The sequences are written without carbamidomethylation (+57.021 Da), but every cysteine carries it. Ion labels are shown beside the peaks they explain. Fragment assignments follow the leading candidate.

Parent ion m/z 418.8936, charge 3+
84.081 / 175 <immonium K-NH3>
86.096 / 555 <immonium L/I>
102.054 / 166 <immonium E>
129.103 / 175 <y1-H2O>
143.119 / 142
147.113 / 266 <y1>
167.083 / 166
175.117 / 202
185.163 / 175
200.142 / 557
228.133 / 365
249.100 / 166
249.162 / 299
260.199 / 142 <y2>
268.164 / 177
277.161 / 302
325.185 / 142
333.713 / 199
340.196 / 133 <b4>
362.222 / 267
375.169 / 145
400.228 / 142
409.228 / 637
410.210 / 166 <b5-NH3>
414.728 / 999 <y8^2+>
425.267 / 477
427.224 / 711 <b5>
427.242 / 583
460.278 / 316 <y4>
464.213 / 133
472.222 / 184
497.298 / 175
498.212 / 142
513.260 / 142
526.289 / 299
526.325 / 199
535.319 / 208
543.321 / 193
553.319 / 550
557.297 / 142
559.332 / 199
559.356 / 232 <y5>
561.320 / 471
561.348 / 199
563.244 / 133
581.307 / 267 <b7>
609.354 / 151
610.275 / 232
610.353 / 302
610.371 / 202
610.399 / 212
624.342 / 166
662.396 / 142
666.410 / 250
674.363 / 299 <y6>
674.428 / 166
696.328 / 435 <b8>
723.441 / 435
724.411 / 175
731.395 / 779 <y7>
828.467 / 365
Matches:
  KGGPSPGDVEAIK (prob. 99%)
Elemental formula: C54H91N15O19 | Intensity explained: 34% | Bond coverage: 8 of 12 | Species: Homo sapiens | Precursor neutral mass: 1253.659 Da | Order not fixed by the main ion series: K1-P4, E10-A11

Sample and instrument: The sample derives from Homo sapiens. The sample: strain: induced pluripotent stem cell line 606A1, passage 46; material: cell lysate. Digested with trypsin. Measured on TripleTOF 5600.